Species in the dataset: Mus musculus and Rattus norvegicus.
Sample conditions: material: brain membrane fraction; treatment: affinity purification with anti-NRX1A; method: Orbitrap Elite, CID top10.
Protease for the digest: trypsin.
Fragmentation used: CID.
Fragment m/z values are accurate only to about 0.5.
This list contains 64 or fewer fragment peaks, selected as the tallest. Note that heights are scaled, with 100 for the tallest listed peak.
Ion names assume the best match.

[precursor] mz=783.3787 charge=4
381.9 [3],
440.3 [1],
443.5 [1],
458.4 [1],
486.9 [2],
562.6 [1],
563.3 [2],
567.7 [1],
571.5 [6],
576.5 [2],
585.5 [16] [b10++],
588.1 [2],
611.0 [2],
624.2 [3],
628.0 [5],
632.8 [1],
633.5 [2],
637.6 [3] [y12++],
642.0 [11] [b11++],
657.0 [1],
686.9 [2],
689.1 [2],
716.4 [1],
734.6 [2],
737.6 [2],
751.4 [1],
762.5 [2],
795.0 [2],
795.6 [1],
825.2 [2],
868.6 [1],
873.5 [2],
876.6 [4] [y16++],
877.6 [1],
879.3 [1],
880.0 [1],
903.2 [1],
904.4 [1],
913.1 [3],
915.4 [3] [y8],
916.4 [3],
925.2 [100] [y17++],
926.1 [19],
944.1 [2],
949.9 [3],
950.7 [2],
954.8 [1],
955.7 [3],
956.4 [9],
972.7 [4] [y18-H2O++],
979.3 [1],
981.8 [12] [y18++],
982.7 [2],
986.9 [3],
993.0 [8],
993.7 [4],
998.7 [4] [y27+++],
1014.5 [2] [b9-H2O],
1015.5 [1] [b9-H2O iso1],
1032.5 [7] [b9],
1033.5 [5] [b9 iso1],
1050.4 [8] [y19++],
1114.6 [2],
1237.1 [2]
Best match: HQETYGSTQHLPYSEVVTSAPGTMTRPR (99%)
PTMs: none | Chemical formula: C134H208N40O45S | Theoretical neutral mass: 3129.4938 Da | Error: -2.6 ppm | Explained intensity: 58% | Cleavages seen: 7 of 27 | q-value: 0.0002 | Measured neutral mass: 3129.486 Da